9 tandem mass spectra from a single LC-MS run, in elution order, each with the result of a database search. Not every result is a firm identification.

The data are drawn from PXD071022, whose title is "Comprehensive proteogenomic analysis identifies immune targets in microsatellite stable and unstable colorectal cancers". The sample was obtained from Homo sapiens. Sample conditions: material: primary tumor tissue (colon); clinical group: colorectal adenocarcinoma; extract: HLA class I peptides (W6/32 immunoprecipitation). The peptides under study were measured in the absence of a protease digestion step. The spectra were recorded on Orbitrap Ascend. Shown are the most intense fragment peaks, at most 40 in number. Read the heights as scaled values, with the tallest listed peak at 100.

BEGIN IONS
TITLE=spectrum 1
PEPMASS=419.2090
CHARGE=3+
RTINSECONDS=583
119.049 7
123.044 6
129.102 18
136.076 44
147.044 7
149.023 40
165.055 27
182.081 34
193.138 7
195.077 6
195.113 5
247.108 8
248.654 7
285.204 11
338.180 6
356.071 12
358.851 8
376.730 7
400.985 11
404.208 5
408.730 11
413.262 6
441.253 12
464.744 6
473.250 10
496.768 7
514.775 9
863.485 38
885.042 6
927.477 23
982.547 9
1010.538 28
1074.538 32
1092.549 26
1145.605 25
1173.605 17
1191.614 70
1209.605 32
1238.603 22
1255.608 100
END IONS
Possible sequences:
1) RKQM[Oxidation]QKEEY [almost certain]
Molecular formula: C52H86N16O18S; Error: +2.0 ppm; From protein: Zinc finger RNA-binding protein (ZFR, Q96KR1); Residues: 637-645; Precursor neutral mass: 1254.605 Da
Peak labels: 182.081: y_1 | 285.204: b_2 | 413.262: b_3 | 408.730: b_6^2+ | 473.250: b_7^2+ | 1074.538: b_8 | 927.477: b_7-18 | 1010.538: b_8-64 | 1255.608: p | 136.076: imm(Y)

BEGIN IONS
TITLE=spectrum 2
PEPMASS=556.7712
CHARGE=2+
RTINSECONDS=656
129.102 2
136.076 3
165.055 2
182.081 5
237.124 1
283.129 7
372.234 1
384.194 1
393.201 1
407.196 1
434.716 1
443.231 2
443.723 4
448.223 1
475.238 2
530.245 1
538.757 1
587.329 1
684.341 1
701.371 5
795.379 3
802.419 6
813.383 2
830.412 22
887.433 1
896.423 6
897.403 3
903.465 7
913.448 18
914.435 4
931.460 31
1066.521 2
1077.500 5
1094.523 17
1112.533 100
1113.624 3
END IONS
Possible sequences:
1) SKRQSNETY [almost certain]
Molecular formula: C45H73N15O18; Error: +1.8 ppm; From protein: RNA-binding protein 6 (RBM6, P78332); Residues: 1099-1107; Precursor neutral mass: 1111.528 Da
Peak labels: 182.081: y_1 | 283.129: y_2 | 897.403: y_7 | 372.234: b_3 | 587.329: b_5 | 701.371: b_6 | 830.412: b_7 | 931.460: b_8 | 684.341: b_6-17 | 813.383: b_7-17 | 407.196: b_7-17^2+ | 913.448: b_8-18 | 914.435: b_8-17 | 802.419: a_7 | 903.465: a_8 | 1112.533: p | 136.076: imm(Y)

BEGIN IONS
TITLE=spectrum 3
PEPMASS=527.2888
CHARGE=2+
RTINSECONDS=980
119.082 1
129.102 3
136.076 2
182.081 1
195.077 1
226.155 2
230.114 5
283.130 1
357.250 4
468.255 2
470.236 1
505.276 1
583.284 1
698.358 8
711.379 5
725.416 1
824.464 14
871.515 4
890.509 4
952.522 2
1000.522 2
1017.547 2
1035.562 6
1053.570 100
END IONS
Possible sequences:
1) TQIKRGSTY [almost certain]
Molecular formula: C45H76N14O15; Error: +1.5 ppm; From protein: Guanine nucleotide exchange protein SMCR8 (SMCR8, Q8TEV9); Residues: 835-843; Precursor neutral mass: 1052.563 Da
Peak labels: 182.081: y_1 | 283.130: y_2 | 583.284: y_5 | 711.379: y_6 | 824.464: y_7 | 952.522: y_8 | 230.114: b_2 | 468.255: y_8-17^2+ | 1053.570: p | 136.076: imm(Y)

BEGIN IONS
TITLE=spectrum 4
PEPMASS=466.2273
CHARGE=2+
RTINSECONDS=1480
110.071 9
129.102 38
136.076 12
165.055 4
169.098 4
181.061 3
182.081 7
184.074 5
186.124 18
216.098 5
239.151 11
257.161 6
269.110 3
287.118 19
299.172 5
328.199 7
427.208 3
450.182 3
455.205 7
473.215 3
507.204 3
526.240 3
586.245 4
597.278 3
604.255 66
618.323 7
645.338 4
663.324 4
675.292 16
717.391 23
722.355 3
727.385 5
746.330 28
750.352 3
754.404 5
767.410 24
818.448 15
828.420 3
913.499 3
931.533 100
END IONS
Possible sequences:
1) GKAAPGYHM [almost certain]
Molecular formula: C41H62N12O11S; Error: +2.0 ppm; Precursor neutral mass: 930.440 Da
Peak labels: 287.118: y_2 | 450.182: y_3 | 507.204: y_4 | 604.255: y_5 | 675.292: y_6 | 746.330: y_7 | 186.124: b_2 | 257.161: b_3 | 328.199: b_4 | 645.338: b_7 | 269.110: y_2-18 | 169.098: b_2-17 | 239.151: b_3-18 | 455.205: internal-PGYH | 110.071: imm(H) | 136.076: imm(Y)

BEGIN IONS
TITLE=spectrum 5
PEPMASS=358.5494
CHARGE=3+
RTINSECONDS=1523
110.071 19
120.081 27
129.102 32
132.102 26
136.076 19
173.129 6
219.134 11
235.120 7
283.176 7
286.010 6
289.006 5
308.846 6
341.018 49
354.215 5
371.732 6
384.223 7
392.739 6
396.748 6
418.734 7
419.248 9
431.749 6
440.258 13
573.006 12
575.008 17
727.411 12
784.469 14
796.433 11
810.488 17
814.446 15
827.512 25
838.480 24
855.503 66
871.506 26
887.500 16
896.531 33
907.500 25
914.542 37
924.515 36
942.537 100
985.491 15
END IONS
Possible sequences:
1) KKRLEEASL [almost certain]
Molecular formula: C46H84N14O15; Error: +2.1 ppm; From protein: Spectrin beta chain, non-erythrocytic 1 (SPTBN1, Q01082); Residues: 737-745; Precursor neutral mass: 1072.626 Da
Peak labels: 132.102: y_1 | 219.134: y_2 | 129.102: b_2^2+ | 784.469: b_6 | 392.739: b_6^2+ | 855.503: b_7 | 942.537: b_8 | 384.223: b_6-17^2+ | 838.480: b_7-17 | 419.248: b_7-18^2+ | 827.512: a_7 | 914.542: a_8

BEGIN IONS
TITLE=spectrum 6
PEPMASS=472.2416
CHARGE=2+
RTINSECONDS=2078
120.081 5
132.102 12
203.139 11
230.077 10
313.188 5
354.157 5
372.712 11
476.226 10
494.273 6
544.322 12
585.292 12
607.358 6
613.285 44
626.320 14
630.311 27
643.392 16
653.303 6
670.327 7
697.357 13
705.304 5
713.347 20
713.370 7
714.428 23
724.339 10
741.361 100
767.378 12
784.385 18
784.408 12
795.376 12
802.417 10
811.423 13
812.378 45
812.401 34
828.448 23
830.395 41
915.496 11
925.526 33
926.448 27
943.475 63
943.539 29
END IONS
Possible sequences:
1) DGFRHQAL [almost certain]
Molecular formula: C41H62N14O12; Error: +1.6 ppm; From protein: Acidic fibroblast growth factor intracellular-binding protein (FIBP, O43427); Residues: 339-346; Precursor neutral mass: 942.469 Da
Peak labels: 132.102: y_1 | 203.139: y_2 | 828.448: y_7 | 476.226: b_4 | 613.285: b_5 | 812.378: b_7 | 313.188: y_3-18 | 811.423: y_7-17 | 585.292: a_5 | 784.385: a_7 | 943.475: p | 120.081: imm(F)
Probable second peptide in the scan: DNAVRNAAL (2+, m/z 472.25): 230.077: b_2 | 544.322: y_5 | 643.392: y_6 | 670.327: b_6 | 714.428: y_7 | 741.361: b_7 | 812.401: b_8

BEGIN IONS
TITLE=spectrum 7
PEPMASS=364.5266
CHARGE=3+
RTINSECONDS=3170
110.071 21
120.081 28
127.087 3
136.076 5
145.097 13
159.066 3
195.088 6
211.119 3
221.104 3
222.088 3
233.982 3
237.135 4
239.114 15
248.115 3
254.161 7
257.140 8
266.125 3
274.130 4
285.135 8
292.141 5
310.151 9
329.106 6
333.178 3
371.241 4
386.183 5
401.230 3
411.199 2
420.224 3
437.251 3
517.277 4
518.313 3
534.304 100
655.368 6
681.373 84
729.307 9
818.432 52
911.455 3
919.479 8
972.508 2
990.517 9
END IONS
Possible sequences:
1) TATHFPRVY [almost certain]
Molecular formula: C51H74N14O13; Error: +1.8 ppm; Precursor neutral mass: 1090.558 Da
Peak labels: 437.251: y_3 | 534.304: y_4 | 681.373: y_5 | 818.432: y_6 | 919.479: y_7 | 990.517: y_8 | 411.199: b_4 | 420.224: y_3-17 | 517.277: y_4-17 | 972.508: y_8-18 | 145.097: a_2 | 211.119: internal-TH-28 | 221.104: internal-TH-18 | 239.114: internal-TH | 254.161: internal-PR | 257.140: internal-HF-28 | 285.135: internal-HF | 292.141: internal-ATH-18 | 310.151: internal-ATH | 386.183: internal-THF | 401.230: internal-FPR | 110.071: imm(H) | 120.081: imm(F) | 136.076: imm(Y)

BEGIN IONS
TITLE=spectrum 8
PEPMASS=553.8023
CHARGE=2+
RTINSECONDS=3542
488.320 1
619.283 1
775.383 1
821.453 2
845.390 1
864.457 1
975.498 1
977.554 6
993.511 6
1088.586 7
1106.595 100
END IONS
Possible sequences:
1) ERFADRSLL [highly likely]
Molecular formula: C48H79N15O15; Error: +1.8 ppm; From protein: Protein phosphatase 1 regulatory subunit 12A (PPP1R12A, O14974); Residues: 972-980; Precursor neutral mass: 1105.590 Da
Peak labels: 488.320: y_4 | 821.453: y_7 | 977.554: y_8 | 619.283: b_5 | 775.383: b_6 | 975.498: b_8 | 845.390: b_7-17 | 1106.595: p

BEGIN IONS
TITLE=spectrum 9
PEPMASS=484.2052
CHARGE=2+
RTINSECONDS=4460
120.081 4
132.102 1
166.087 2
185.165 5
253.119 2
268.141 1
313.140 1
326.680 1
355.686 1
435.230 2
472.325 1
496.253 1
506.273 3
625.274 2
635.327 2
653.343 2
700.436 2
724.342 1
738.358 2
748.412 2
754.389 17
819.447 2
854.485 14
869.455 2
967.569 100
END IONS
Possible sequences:
1) DGFMHM[Oxidation]TL [less likely]
2) DGFM[Oxidation]HMTL [less likely]
Positional isomers that this scan does not fully resolve.
Precursor neutral mass: 966.396 Da
Peak labels for the first candidate: 132.102: y_1 | 120.081: imm(F)